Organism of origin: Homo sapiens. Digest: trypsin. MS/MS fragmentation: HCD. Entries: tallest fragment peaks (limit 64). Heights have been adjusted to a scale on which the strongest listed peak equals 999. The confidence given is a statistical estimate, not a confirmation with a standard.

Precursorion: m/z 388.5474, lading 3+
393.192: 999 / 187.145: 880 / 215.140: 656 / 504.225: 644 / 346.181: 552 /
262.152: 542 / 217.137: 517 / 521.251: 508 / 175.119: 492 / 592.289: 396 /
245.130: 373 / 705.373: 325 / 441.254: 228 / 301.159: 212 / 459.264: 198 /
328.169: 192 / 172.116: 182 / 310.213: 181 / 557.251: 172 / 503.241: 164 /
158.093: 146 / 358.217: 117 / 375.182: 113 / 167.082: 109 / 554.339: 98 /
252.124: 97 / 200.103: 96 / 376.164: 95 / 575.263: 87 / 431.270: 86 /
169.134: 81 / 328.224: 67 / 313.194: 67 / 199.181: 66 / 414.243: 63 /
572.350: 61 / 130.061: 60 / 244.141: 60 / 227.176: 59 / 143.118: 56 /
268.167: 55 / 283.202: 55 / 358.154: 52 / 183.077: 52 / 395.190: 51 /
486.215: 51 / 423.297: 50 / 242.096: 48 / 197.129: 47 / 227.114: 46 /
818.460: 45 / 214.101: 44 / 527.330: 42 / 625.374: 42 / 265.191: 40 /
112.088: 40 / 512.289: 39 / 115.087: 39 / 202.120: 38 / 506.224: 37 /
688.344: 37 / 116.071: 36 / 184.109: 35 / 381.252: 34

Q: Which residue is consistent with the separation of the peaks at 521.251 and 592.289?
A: Taking the difference yields 71.038, in agreement with alanine (A), residue mass 71.037.

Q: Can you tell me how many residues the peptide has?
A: The peptide is 10 residues long.

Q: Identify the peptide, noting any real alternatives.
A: TLMLLAQMSR
Probability: 0.99
Close rivals: none

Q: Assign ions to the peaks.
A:
ion	m/z
imm. R-NH3	112.09
y1-NH3	158.09
y1	175.12
a2	187.15
b2-H2O	197.13
internal LL-CO	199.18
internal AQ	200.10
b2	215.14
internal LM-CO	217.14
internal LL	227.18
y2-H2O	244.14
internal LM	245.13
y4-H2O^2+	252.12
y2	262.15
b3-H2O	328.17
b3	346.18
internal LML	358.22
y3-H2O	375.18
y3-NH3	376.16
y3	393.19
a4	431.27
b4-H2O	441.25
b4	459.26
y4-H2O	503.24
y4-NH3	504.23
y4	521.25
b5-H2O	554.34
b5	572.35
y5-NH3	575.26
y5	592.29
b6-H2O	625.37
y6-NH3	688.34
y6	705.37
y7	818.46

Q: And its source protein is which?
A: Interferon alpha-1/13 (IFNA1, P01562), residues 37 to 46.

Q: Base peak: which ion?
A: m/z 393.192 = y3; the last 3 residues (MSR), charge 1+.